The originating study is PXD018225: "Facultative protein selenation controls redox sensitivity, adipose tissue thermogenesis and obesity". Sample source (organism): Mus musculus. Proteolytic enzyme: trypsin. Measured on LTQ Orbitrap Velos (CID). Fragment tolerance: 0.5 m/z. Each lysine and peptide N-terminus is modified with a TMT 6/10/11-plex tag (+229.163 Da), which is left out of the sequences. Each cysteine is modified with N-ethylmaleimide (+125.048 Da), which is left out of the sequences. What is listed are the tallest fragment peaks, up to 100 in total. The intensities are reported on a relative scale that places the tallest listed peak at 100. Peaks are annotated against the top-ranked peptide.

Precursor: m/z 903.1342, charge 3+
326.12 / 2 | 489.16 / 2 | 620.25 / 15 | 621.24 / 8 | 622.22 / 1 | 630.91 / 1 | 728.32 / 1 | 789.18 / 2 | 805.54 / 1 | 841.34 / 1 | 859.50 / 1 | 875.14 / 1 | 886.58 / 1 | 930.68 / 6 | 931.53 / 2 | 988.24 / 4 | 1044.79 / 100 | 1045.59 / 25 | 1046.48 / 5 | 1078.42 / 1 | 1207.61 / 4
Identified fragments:
- y4, 620.25
- b12²⁺, 930.68
- b13²⁺, 988.24
- b14²⁺, 1044.79
- b16²⁺, 1207.61
Candidate: YGPMEEPQVIEKDLPCYL (confidence 90%)
Precursor mass error: +4.3 ppm; Share of listed intensity explained: 69%; Source protein: Phospholipid hydroperoxide glutathione peroxidase GPX4 (Gpx4, O70325); Stretches of unproven order: Y1-K12, P15-C16, Y17-L18